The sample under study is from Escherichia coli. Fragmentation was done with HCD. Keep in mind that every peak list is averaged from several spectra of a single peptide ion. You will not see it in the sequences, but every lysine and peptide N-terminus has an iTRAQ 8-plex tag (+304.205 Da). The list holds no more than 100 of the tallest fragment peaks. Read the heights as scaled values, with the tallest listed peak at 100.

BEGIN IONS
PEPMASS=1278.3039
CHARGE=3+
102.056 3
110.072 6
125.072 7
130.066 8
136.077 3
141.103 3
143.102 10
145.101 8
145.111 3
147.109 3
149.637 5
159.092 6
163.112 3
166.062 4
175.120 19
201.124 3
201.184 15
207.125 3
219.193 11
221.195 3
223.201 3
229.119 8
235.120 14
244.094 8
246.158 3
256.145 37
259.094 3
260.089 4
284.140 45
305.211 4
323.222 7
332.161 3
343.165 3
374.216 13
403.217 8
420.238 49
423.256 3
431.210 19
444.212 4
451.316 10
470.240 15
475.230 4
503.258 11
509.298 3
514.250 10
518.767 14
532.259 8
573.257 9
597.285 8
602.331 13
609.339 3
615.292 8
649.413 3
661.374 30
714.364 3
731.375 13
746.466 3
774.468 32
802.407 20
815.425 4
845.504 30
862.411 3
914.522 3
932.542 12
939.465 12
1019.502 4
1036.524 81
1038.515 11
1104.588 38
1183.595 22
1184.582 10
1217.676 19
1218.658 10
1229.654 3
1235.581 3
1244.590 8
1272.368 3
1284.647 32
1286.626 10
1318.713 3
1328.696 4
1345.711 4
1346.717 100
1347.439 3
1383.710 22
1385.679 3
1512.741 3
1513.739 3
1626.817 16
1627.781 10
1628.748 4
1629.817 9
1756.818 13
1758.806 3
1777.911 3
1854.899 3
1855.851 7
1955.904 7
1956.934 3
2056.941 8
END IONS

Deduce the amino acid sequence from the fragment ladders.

The precursor ion (m/z 1278.3039, charge 3+) has a neutral mass of 3831.890 Da.

Reading from the C-terminal end, the y series starts at water plus a proton (19.018):
y1 175.120: +156.102 = R
y2 246.158: +71.038 = A
y3 374.216: +128.058 = Q
y4 503.258: +129.042 = E
y5 602.331: +99.073 = V
y6 731.375: +129.044 = E
y7 802.407: +71.032 = A
y8 939.465: +137.058 = H
y9 1036.524: +97.059 = P
y10 1183.595: +147.071 = F
y11 1284.647: +101.052 = T
y12 1383.710: +99.063 = V
y13 1512.741: +129.031 = E
y 1854.899: +342.158 = a gap, not read here
Gap between the last y ion and the whole peptide (MH+): 1978.00 = a gap, not read here

b series read N-terminus first; origin at a proton (1.007):
b1 420.238: +419.231 = D with the terminal +304.21
b3 661.374: +241.136 = a gap, perhaps L/I + Q
b4 774.468: +113.094 = L/I
b5 845.504: +71.036 = A
b6 932.542: +87.038 = S
b8 1104.588: +172.046 = a gap, perhaps D + G
b9 1217.676: +113.088 = L/I
b10 1346.717: +129.041 = E

Across the two ladders, b 1346.717 to the complement of y 1854.899: 632.29 = a gap, not read here

Sequence with mass gaps: D<241.136>LAS<172.046>LE<632.29><342.158>EVTFPHAEVEQAR. L is written for L/I.

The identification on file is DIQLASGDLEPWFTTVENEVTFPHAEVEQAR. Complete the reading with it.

241.136 Da is IQ, whose residues add up to 241.143.
172.046 Da is GD, whose residues add up to 172.048.
632.29 Da is PWFTT, whose residues add up to 632.296.
342.158 Da is VEN, whose residues add up to 342.154.
The whole peptide comes to 3831.890 Da, against 3831.890 measured.

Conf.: 99%
Peaks accounted for: 175.120 = y1; 246.158 = y2; 374.216 = y3; 503.258 = y4; 602.331 = y5; 731.375 = y6; 802.407 = y7; 939.465 = y8; 470.240 = y8^2+; 1036.524 = y9; 518.767 = y9^2+; 1183.595 = y10; 1284.647 = y11; 1383.710 = y12; 1512.741 = y13; 1626.817 = y14; 1854.899 = y16; 420.238 = b1; 661.374 = b3; 774.468 = b4; 845.504 = b5; 932.542 = b6; 1104.588 = b8; 1217.676 = b9; 1346.717 = b10; 1629.817 = b12; 1019.502 = y9-17; 1235.581 = y21-17^2+; 914.522 = b6-18; 1328.696 = b10-18; 746.466 = a4; 1318.713 = a10; 201.124 = TV internal; 207.125 = PH-28 internal; 229.119 = DL internal; 235.120 = PH internal; 244.094 = EN internal; 256.145 = PW-28 internal; 260.089 = SGD internal; 284.140 = PW internal; 343.165 = VEN internal; 431.210 = PWF internal; 444.212 = TVEN internal; 532.259 = PWFT internal; 102.056 = immonium E; 110.072 = immonium H; 159.092 = immonium W; 305.211 = tag ion; 1184.582 = y10 isotope; 1513.739 = y13 isotope